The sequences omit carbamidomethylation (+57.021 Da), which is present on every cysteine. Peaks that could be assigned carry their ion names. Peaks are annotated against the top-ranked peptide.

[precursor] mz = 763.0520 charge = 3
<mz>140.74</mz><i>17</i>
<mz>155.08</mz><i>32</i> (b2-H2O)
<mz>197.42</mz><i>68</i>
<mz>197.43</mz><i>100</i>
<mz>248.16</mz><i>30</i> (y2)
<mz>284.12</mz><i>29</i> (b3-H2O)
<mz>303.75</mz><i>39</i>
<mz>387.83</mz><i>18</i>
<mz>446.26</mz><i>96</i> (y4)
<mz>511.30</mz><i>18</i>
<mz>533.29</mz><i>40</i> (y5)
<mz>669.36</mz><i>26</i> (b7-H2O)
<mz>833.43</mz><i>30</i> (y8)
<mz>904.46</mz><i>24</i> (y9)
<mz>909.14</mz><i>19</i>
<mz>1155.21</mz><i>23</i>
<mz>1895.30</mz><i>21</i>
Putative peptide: ATEVSKAPEAQEAAATQASPTTK
Estimated confidence: 60%
Observed mass: 2286.134 Da

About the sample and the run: Sample species: Equus caballus. Protein cleavage by trypsin. MS used: Q Exactive HF.